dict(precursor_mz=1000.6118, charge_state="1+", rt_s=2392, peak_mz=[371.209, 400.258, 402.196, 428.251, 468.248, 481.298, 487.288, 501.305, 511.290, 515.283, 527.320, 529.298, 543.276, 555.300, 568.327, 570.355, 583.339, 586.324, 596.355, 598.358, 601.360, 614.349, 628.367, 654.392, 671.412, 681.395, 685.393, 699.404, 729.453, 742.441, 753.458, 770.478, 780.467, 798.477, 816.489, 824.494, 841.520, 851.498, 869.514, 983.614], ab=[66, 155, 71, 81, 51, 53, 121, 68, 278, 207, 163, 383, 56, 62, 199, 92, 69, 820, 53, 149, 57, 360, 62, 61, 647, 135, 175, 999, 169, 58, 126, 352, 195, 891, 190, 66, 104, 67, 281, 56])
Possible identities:
  ALSKEGIVAL, 0.99
Elemental formula: C45H81N11O14 | Calculated mass: 999.5964 Da | Explained intensity: 72% | Bonds covered: 8 of 9 | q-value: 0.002 | Precursor neutral mass: 999.605 Da | Residues the ladder does not order: A1-L2
Assignments:
ion	m/z
b_4	400.258
int. SKEG	402.196
int. KEGI	428.251
a_5	501.305
b_5-H2O	511.290
b_5	529.298
b_6	586.324
y_6	601.360
a_7	671.412
b_7-H2O	681.395
b_7	699.404
y_7	729.453
a_8	770.478
b_8-H2O	780.467
b_8	798.477
y_8	816.489
a_9	841.520
b_9-H2O	851.498
b_9	869.514

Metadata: The biological material was derived from Homo sapiens. Experimental condition: material: pancreatic islets; clinical group: non-diabetic donor; treatment: none (untreated); extract: HLA class I-bound peptides (W6/32 immunoprecipitation). The peptides were measured without protease digestion. Source instrument: timsTOF SCP.